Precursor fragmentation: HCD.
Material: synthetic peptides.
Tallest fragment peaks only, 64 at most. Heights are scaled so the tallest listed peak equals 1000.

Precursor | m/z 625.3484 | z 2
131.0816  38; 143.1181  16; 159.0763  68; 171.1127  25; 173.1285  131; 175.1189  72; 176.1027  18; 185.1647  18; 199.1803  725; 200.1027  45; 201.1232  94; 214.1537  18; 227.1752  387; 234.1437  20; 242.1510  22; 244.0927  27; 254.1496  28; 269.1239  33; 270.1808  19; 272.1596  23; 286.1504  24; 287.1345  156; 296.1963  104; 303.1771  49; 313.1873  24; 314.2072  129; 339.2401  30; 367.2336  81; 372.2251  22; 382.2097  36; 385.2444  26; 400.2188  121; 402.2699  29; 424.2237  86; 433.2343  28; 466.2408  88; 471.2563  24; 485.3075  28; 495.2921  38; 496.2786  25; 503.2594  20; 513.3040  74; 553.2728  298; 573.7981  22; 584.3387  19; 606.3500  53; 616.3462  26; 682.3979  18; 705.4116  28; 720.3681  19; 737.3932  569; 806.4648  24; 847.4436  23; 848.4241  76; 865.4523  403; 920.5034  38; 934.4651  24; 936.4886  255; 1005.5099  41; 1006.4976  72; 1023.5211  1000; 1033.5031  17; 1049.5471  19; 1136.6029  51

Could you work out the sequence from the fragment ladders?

The precursor is at m/z 625.3484, its charge is 2+, and its neutral mass is 1248.682 Da.

Beginning at water plus a proton (19.018), read the y ions from the C-terminus:
y1 175.1189: +156.1011 = R
y2 303.1771: +128.0582 = Q
y3 466.2408: +163.0637 = Y
y4 553.2728: +87.0320 = S
y6 737.3932: +184.1204 = a gap, perhaps A + L/I
y7 865.4523: +128.0591 = Q
y8 936.4886: +71.0363 = A
y9 1023.5211: +87.0325 = S
y10 1136.6029: +113.0818 = L/I
What remains between the final y ion and the whole peptide (MH+)? 113.09 = L/I

b series read N-terminus first; origin at a proton (1.007):
b2 227.1752: +226.1679 = a gap consistent with L/I + L/I
b3 314.2072: +87.0320 = S
b4 385.2444: +71.0372 = A
b5 513.3040: +128.0596 = Q

What the steps support is LLSAQ[gap 184.1204]SYQR; they leave the rest open. Any L could be I.

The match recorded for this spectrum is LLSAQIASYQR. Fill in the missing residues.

Gap 184.1204 -> IA (184.121)
The peptide's calculated mass is 1248.683 Da.

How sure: 99%
Peak annotations: 131.0816 (internal SA-28) | 159.0763 (internal SA) | 173.1285 (internal LS-28) | 175.1189 (y1) | 199.1803 (a2) | 200.1027 (internal AQ) | 201.1232 (internal LS) | 214.1537 (internal QI-28) | 227.1752 (b2) | 242.1510 (internal QI) | 254.1496 (internal LSA-18) | 269.1239 (internal SAQ-18) | 272.1596 (internal LSA) | 286.1504 (y2-17) | 287.1345 (internal SAQ) | 296.1963 (b3-18) | 303.1771 (y2) | 313.1873 (internal AQI) | 314.2072 (b3) | 367.2336 (b4-18) | 385.2444 (b4) | 400.2188 (internal LSAQ) | 424.2237 (y7-18^2) | 433.2343 (y7^2) | 466.2408 (y3) | 485.3075 (a5) | 495.2921 (b5-18) | 496.2786 (b5-17) | 503.2594 (y9-18^2) | 513.3040 (b5) | 553.2728 (y4) | 616.3462 (p-18^2) | 720.3681 (y6-17) | 737.3932 (y6) | 847.4436 (y7-18) | 848.4241 (y7-17) | 865.4523 (y7) | 936.4886 (y8) | 1005.5099 (y9-18) | 1006.4976 (y9-17) | 1023.5211 (y9) | 1136.6029 (y10)